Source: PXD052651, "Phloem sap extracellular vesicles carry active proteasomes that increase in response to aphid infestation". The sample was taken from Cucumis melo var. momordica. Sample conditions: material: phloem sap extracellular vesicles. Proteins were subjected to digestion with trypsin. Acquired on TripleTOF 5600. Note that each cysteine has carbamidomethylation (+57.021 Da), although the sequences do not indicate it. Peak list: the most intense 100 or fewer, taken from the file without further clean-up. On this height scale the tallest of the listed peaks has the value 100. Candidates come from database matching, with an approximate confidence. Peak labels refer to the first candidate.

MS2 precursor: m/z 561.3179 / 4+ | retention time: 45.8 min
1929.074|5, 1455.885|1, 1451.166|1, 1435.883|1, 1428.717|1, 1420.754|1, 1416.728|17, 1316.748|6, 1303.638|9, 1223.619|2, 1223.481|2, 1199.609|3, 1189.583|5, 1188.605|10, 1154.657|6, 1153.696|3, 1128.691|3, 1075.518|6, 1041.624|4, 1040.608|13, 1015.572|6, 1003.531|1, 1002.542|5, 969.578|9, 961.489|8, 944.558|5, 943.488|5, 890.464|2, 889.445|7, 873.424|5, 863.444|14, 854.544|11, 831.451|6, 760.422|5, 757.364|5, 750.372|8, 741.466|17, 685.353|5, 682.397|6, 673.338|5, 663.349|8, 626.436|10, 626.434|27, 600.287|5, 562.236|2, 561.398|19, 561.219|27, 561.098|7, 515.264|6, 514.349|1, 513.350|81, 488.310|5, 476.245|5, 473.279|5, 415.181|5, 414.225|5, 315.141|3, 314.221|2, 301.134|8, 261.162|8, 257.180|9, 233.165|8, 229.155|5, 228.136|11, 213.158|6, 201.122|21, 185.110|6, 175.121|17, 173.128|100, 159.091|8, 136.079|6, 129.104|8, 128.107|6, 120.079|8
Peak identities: y1 +R at 175.121, y4 +PIK at 513.350, y4 2+ at 257.180, y5 +I at 626.436, y6 +D at 741.466, y7 +L at 854.544, y8 +D at 969.578, y9 +A at 1040.608, y10 +I at 1153.696, y11 +Y at 1316.748, y16 at 1929.074, b2 +SI at 201.122, a2 at 173.128, internal IN at 228.136, internal ADLD at 415.181, internal TLHY at 515.264, immonium F at 120.079, immonium Y at 136.079, y4 isotope at 514.349
Best hit: SIINFTLHYIADLDIPIKR (0.99)
Mods: none; Calculated mass: 2241.2521 Da; Bond coverage: 11 of 18; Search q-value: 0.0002; Species: Cucumis melo; Precursor neutral mass: 2241.242 Da